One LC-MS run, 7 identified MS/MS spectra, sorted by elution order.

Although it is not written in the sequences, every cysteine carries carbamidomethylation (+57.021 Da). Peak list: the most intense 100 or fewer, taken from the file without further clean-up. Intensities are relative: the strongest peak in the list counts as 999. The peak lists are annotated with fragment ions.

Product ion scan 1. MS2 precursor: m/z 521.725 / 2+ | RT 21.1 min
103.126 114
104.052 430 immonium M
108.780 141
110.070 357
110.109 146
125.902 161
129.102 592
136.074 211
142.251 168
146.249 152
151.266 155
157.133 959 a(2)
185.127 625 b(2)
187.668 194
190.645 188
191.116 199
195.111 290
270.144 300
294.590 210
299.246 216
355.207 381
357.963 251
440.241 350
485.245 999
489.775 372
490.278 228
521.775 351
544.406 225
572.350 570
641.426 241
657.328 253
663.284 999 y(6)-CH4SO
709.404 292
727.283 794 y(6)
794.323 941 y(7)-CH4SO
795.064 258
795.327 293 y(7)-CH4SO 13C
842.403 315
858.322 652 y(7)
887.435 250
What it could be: {"ALMGSNM[Oxidation]M[Oxidation]R": "90%"}
Matched intensity: 38% | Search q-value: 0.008 | Precursor neutral mass: 1041.435 Da | Order taken from the database: A1-L2, G4-R9

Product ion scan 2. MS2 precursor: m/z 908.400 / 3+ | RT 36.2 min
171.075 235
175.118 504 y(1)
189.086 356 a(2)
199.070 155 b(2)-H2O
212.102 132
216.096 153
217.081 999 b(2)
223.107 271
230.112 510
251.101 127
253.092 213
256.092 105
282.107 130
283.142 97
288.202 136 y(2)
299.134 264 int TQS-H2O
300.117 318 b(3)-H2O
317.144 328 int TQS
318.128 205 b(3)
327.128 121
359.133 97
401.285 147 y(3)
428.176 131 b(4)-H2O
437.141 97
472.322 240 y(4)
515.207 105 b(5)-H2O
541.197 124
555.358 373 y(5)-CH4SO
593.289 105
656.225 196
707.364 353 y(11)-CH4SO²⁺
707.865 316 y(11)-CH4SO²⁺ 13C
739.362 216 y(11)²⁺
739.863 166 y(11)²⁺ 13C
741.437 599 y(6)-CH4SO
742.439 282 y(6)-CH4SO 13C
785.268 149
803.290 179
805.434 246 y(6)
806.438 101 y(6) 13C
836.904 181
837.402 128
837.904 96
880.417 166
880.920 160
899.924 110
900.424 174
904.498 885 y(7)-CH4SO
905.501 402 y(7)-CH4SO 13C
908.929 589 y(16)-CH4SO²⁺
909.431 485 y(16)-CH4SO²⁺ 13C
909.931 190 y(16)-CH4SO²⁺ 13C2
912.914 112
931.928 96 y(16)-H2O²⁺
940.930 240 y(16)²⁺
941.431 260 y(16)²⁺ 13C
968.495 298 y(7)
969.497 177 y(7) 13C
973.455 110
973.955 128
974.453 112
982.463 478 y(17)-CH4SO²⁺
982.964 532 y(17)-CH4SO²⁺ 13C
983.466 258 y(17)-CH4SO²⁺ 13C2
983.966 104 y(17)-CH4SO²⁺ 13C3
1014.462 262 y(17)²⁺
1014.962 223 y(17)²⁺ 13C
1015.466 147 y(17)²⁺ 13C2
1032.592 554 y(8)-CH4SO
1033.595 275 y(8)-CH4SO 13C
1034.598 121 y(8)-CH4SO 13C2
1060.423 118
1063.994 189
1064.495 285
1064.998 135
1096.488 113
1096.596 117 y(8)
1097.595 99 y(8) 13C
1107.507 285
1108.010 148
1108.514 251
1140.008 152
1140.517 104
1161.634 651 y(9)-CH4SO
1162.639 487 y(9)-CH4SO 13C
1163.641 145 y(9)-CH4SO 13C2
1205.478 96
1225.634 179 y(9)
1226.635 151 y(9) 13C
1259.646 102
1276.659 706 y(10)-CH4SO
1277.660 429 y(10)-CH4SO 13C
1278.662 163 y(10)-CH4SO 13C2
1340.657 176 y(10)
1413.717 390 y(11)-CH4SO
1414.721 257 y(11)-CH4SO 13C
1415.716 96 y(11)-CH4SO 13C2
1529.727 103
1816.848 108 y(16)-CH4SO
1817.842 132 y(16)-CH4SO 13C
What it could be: {"TDTQSYFGSGSDHDEKYWM[Oxidation]ALLR": "99%"}
Matched intensity: 73% | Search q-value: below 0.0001 | Precursor neutral mass: 2722.178 Da | Order taken from the database: T1-D2, Q4-Y6, G8-D12, W18-M19

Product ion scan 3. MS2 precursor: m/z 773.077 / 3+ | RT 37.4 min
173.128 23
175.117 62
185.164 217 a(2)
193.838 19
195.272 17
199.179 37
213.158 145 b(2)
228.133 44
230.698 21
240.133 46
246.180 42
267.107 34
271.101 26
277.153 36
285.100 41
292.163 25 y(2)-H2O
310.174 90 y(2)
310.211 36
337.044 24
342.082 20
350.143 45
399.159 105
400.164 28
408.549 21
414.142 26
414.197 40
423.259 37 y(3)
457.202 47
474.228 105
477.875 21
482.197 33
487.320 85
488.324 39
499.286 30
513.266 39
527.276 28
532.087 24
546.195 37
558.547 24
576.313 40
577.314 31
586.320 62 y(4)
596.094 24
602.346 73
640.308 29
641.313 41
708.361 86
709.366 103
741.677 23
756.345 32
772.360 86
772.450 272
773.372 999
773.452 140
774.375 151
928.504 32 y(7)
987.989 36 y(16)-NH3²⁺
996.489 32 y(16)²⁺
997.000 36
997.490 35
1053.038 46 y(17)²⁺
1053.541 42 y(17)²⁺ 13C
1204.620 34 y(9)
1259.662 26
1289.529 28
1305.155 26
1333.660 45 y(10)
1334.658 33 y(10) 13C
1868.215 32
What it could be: {"VLLNSSIEKEFEDVKYIYK": "90%"}
Matched intensity: 20% | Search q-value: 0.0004 | Precursor neutral mass: 2316.209 Da | Order taken from the database: V1-L2, N4-K9, F11-E12, D13-K15, Y18-K19

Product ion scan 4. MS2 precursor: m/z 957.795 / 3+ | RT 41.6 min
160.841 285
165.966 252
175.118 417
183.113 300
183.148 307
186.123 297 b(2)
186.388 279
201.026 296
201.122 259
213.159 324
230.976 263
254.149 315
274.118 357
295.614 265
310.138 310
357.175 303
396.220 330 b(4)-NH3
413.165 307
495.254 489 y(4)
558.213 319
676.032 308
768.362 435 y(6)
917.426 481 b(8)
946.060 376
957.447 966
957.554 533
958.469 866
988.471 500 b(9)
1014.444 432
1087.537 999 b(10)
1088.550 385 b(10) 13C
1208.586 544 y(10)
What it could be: {"KGNLPYEDAVLDFSNPETISWYQGK": "90%"}
Matched intensity: 34% | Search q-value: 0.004 | Precursor neutral mass: 2870.363 Da | Order taken from the database: K1-G2, N3-D8, L11-N15, P16-I19, S20-W21, Y22-K25

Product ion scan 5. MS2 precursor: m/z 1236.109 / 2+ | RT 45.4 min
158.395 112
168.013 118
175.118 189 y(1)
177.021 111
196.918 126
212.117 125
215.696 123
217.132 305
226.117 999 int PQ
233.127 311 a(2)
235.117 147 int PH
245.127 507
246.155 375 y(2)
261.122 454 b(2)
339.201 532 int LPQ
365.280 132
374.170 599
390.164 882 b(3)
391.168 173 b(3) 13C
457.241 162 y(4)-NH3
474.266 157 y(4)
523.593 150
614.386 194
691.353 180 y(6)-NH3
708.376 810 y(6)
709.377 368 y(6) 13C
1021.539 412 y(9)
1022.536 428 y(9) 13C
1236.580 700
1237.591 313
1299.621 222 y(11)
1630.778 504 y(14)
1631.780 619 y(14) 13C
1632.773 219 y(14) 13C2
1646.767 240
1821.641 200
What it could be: {"[Acetyl]-AFELPQLPYAYDALEPHIDAR": "90%"}
Matched intensity: 67% | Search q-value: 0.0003 | Precursor neutral mass: 2470.203 Da | Order taken from the database: A1-F2, L4-L7, P8-A10, Y11-D12, A13-E15, P16-H17, I18-D19

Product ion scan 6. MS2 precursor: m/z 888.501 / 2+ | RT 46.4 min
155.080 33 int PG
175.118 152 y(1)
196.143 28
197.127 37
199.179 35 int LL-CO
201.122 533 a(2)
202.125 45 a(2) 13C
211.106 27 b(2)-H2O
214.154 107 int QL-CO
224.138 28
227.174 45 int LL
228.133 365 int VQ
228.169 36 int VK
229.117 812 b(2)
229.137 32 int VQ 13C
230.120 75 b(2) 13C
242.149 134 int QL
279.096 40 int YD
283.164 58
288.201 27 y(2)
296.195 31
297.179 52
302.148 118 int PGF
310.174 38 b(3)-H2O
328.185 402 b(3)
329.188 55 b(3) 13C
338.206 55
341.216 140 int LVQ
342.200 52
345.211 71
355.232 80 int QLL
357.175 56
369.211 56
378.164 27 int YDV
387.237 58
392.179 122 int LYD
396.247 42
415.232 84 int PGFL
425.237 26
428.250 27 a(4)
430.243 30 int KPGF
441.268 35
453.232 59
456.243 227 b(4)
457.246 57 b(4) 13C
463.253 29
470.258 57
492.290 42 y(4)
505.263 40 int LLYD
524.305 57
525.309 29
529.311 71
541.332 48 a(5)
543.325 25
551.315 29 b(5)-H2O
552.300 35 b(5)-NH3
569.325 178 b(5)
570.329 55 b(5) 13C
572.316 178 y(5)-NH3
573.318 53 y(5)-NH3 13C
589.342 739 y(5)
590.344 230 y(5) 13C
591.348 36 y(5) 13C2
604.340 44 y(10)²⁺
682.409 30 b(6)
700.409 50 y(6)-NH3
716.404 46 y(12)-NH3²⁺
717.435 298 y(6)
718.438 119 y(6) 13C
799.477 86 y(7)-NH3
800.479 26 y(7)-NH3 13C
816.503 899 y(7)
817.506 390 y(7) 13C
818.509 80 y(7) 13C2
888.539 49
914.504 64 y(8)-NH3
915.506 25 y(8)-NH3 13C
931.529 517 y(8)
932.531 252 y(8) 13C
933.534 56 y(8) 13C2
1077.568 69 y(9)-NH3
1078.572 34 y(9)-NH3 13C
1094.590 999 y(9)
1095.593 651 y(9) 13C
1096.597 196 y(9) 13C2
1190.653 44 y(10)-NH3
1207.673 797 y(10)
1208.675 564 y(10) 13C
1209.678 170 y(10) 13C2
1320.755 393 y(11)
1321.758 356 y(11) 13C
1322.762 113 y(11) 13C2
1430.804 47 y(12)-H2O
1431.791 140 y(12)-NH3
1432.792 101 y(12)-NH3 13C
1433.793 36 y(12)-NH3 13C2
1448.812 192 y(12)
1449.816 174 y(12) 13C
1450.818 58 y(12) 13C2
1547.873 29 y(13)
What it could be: {"DLVQLLYDVKPGFLR": "99%"}
Matched intensity: 93% | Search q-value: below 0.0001 | Precursor neutral mass: 1774.987 Da | Order taken from the database: D1-L2, G12-F13

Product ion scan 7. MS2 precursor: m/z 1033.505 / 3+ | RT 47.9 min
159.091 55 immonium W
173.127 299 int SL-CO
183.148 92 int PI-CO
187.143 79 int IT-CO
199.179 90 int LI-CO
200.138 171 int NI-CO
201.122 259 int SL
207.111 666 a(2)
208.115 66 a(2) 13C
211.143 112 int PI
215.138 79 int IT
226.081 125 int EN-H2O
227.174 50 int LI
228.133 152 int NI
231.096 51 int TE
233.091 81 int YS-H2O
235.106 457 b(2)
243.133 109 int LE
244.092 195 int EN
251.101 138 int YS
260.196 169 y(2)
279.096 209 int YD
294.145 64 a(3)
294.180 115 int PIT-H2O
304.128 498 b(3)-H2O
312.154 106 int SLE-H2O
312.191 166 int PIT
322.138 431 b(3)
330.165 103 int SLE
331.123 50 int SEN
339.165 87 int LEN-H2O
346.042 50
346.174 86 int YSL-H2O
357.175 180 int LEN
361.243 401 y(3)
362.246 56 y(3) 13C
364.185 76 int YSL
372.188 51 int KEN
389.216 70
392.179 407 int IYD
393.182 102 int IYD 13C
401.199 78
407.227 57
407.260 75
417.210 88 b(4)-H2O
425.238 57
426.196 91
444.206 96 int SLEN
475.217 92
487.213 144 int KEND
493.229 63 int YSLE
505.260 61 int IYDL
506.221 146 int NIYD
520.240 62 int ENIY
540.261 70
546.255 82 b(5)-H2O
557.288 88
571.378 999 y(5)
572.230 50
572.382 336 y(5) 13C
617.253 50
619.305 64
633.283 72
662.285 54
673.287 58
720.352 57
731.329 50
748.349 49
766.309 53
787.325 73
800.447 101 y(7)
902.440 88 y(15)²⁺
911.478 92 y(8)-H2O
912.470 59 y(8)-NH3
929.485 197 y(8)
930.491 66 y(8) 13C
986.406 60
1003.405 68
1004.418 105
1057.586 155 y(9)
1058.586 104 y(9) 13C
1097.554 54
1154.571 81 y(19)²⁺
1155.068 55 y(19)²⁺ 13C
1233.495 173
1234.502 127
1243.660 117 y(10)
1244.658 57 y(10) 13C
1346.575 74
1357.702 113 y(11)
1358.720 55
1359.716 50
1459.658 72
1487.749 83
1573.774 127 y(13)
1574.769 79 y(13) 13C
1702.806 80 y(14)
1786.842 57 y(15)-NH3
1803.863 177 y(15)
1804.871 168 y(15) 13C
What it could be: {"AYSLENIYDLITESENWKENDPITLK": "99%"}
Matched intensity: 82% | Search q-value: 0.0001 | Precursor neutral mass: 3097.493 Da | Order taken from the database: A1-Y2, L4-I7, Y8-I11, S14-E15, N20-D21, P22-I23, L25-K26

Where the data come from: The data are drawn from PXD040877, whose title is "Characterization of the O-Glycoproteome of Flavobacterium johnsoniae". The sample under study is from Flavobacterium johnsoniae UW101. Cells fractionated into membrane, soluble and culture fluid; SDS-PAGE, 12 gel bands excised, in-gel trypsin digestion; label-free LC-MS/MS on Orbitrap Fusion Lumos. Sample details: strain: UW101; material: soluble fraction; extract: SDS-PAGE gel bands, trypsin digest. The sample was digested using trypsin. Instrument = Orbitrap Fusion Lumos.